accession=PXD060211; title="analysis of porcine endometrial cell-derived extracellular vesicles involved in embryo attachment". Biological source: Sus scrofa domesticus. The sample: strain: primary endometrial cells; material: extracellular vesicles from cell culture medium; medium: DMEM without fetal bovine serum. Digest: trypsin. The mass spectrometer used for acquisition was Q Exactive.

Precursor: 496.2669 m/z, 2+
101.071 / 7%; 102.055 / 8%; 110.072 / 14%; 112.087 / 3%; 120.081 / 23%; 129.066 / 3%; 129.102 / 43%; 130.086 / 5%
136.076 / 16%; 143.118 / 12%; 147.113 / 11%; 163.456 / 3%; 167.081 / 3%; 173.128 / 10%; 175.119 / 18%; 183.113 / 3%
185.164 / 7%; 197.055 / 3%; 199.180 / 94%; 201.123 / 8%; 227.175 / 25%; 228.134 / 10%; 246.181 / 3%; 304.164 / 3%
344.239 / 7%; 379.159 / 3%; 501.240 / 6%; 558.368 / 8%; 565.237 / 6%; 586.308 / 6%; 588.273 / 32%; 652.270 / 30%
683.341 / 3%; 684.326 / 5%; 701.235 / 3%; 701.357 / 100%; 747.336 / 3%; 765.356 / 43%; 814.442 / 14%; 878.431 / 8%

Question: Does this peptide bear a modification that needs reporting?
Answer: Yes, it carries oxidation on M6.

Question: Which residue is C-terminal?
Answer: R, arginine.

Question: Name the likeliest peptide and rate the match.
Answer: IILSNM(+15.99)ER - 99%

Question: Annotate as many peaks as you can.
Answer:
- y1, 175.12
- y2, 304.16
- y4, 565.24
- y5, 652.27
- y6, 765.36
- y7, 878.43
- b2, 227.18
- y4-CH4SO, 501.24
- y5-CH4SO, 588.27
- y6-CH4SO, 701.36
- y6-H2O, 747.34
- y7-CH4SO, 814.44
- a2, 199.18
- imm. E, 102.06
- imm. R-NH3, 112.09

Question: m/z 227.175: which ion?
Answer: m/z 227.175 is due to b2, that is, the first 2 residues (II), charge 1+.

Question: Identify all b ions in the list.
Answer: b2.

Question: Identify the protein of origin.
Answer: Inositol monophosphatase 1 (IMPA1, O77591), residues 174 to 181.

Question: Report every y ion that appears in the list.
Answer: y1, y2, y4, y5, y6 and y7.